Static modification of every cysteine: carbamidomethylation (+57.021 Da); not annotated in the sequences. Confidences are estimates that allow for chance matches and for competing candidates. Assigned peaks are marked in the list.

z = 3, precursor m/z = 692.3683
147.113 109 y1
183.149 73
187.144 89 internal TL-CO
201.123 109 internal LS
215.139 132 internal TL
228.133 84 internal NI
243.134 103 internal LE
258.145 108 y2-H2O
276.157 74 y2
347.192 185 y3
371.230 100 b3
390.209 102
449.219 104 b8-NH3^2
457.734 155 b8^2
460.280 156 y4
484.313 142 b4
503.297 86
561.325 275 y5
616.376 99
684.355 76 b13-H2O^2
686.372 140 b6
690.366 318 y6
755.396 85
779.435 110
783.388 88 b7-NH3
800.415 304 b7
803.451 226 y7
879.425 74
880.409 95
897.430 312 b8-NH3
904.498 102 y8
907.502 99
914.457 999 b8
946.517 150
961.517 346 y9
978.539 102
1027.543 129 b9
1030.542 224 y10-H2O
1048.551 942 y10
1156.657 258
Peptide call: KLELSDNNISGTLETLAEK
Assignment confidence: high
Mods: none | Elemental formula: C88H151N23O34 | Calculated monoisotopic mass: 2074.0794 Da | Precursor mass error: +1.8 ppm | Intensity explained: 82% | Cleavages seen: 15 of 18 | Protein: Acidic leucine-rich nuclear phosphoprotein 32 family member E (anp32e, Q6NUW5) | Measured neutral mass: 2074.083 Da

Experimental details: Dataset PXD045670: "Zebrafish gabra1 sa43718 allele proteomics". Source species: Danio rerio. Conditions of this sample: material: whole brain homogenate. Enzymatic digestion was performed using trypsin. Acquired on Q Exactive.